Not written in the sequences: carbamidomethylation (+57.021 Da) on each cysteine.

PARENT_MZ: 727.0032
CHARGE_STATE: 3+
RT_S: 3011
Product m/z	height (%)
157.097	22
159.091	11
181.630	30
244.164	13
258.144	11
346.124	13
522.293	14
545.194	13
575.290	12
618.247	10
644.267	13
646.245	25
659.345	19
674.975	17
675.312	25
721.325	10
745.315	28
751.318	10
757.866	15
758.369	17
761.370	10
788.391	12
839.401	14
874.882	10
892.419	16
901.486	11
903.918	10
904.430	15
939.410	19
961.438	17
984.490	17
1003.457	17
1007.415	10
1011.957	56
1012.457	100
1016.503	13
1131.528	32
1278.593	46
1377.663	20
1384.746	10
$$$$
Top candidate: GVTDEYHVFN[+0.9840]DLEHFVEK
Chance of being right: 99%
Not ruled out: none in contention
Modifications: deamidation on N10
Cleavages seen: 12 of 17
Protein: Monoglyceride lipase (YJU3, P28321)
Species: Saccharomyces cerevisiae
Order not fixed by the main ion series: G1-V2, D11-L12, F15-K18
Ions assigned:
  522.293 y4
  659.345 y5
  788.391 y6
  1016.503 y8
  1131.528 y9
  1278.593 y10
  1377.663 y11
  757.866 y12++
  839.401 y13++
  903.918 y14++
  961.438 y15++
  1011.957 y16++
  674.975 y16+++
  157.097 b2
  258.144 b3
  721.325 precursor-NH3+++
  346.124 internal TDE
  545.194 internal DEYH
  675.312 y16+++ M+1
  758.369 y12++ M+1
  1012.457 y16++ M+1

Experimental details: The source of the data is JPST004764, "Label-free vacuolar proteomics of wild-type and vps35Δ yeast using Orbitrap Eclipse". Organism of origin: Saccharomyces cerevisiae. Sample details: strain: BY4741; material: isolated vacuoles; genotype: vps35 deletion; time: stationary phase. Cleaved with trypsin. Instrument: Orbitrap Eclipse, HCD.